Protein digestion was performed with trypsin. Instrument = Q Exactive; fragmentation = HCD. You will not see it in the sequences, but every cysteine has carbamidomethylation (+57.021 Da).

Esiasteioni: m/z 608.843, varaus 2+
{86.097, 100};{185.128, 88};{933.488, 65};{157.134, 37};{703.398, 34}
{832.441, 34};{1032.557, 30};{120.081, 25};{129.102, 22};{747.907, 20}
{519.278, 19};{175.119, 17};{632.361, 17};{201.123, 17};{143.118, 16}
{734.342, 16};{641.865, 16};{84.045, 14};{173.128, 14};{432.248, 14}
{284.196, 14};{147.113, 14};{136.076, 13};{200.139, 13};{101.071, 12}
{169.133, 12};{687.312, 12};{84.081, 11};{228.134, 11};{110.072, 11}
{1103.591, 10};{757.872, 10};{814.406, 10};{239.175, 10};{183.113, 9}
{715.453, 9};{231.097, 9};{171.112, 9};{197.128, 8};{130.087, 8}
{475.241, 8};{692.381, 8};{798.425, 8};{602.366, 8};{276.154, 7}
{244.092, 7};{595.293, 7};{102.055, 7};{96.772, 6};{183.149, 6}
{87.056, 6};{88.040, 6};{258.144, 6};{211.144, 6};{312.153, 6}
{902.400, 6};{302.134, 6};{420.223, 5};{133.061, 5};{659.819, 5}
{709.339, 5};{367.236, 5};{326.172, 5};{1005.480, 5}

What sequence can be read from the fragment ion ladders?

In neutral form, the 2+ precursor at m/z 608.843 has a mass of 1215.671 Da.

y ladder, read from the C-terminal end, beginning with water plus a proton (19.018):
y1 147.113: +128.095 = K
y2 276.154: +129.041 = E
y ion 432.248: +156.094 = a gap, perhaps R, or G + V
y ion 519.278: +87.030 = S
y ion 632.361: +113.083 = L/I
y ion 703.398: +71.037 = A
y ion 832.441: +129.043 = E
y ion 933.488: +101.047 = T
y ion 1032.557: +99.069 = V
y ion 1103.591: +71.034 = A
Step from the last y ion to MH+: 113.09 = L/I

Series: b; read from: N-terminus; start: a proton (1.007):
b2 185.128: +184.121 = a gap, perhaps A + L/I
b3 284.196: +99.068 = V

Combined: LAVTEALS<gap 156.094>EK. These steps give only the mass of each gap. L = Leu or Ile.

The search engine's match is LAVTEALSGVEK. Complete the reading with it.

GV accounts for the 156.094 gap (calc. 156.090).
Total: 1215.671 Da calculated, 1215.671 Da from the precursor.

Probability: 0.99
Peak labels:
147.113	y1
276.154	y2
432.248	y4
519.278	y5
632.361	y6
703.398	y7
832.441	y8
933.488	y9
1032.557	y10
1103.591	y11
185.128	b2
284.196	b3
129.102	y1-H2O
130.087	y1-NH3
258.144	y2-H2O
367.236	b4-H2O
157.134	a2
143.118	internal AV-CO
171.112	internal AV
173.128	internal VT-CO
183.113	internal VT-H2O
201.123	internal VT
231.097	internal TE
302.134	internal TEA
84.045	imm(E-H2O)
84.081	imm(K-NH3)
86.097	imm(L/I)
102.055	imm(E)